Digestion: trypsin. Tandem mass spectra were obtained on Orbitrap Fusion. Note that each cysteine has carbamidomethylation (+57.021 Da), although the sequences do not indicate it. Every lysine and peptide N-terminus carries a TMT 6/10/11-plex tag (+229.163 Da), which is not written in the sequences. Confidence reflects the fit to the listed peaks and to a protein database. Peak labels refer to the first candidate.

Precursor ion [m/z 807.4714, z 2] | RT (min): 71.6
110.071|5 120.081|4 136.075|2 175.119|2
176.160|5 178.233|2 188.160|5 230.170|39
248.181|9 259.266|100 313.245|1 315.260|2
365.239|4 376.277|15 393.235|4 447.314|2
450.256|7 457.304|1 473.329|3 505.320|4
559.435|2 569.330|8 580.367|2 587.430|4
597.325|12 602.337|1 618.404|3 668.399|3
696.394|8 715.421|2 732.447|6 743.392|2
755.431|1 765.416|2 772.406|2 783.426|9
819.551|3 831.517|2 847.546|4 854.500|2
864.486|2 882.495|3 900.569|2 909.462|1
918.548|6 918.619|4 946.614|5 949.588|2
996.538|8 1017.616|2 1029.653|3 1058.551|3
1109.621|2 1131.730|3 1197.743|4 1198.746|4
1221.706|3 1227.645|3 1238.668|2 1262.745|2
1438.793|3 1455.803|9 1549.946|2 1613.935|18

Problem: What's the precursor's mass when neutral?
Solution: It comes to 1612.928 Da, via (m/z − 1.00728) × 2.

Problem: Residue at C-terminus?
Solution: K = lysine.

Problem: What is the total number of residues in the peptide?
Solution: 10 residues.

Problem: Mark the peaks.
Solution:
ion	m/z
y1 +K	376.28
y2 +E	505.32
y3 +L	618.40
y4 +N	732.45
y5 +V	831.52
y6 +S	918.55
y7 +V	1017.62
y9 +GF	1221.71
b1 +Y	393.24
b2 +G	450.26
b3 +F	597.33
b4 +V	696.39
b5 +S	783.43
b6 +V	882.50
b7 +N	996.54
b8 +L	1109.62
b9 +E	1238.67
y4-17	715.42
b5-18	765.42
b6-18	864.49
a1	365.24
a3	569.33
a4	668.40
a5	755.43
a6	854.50
p	1613.94
imm(F)	120.08
imm(Y)	136.08
tag ion	230.17

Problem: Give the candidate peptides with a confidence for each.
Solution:
* YGFVSVNLEK	confident